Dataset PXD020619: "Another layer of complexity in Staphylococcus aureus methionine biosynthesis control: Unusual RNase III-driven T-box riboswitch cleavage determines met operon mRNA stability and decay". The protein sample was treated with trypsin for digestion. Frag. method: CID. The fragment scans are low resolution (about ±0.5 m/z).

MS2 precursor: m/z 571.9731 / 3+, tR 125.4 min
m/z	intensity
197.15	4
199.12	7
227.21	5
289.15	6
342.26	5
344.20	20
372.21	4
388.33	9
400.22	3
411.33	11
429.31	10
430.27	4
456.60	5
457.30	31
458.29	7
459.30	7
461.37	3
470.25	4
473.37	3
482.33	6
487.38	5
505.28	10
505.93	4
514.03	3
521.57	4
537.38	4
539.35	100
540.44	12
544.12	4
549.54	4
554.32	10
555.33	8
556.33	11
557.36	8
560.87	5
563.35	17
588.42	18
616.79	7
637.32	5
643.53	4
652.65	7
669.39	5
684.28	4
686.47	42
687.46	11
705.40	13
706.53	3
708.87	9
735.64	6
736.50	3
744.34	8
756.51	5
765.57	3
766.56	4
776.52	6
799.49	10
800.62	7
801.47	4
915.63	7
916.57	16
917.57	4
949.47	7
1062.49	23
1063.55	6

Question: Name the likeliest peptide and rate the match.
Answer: LLDYAEAGDNIGALLR[+10.0083]
P(correct): 0.99
Other candidates: nothing close

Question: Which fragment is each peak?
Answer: 539.35 is y5; 686.47 is y13++; 1062.49 is b10; 588.42 is b11++; 705.40 is b6; 540.44 is y5 isotope; 411.33 is y3; 505.28 is b4 or y10++; 708.87 is b14++; 744.34 is y14++; 616.79 is b12++; 199.12 is a2; 482.33 is y4; 1063.55 is b10 isotope; 776.52 is b7; 227.21 is b2; 342.26 is b3; 766.56 is y7; 706.53 is b6 isotope

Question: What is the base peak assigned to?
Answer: The annotation at m/z 539.35 is y5, which stands for the last 5 residues (GALLR), charge 1+.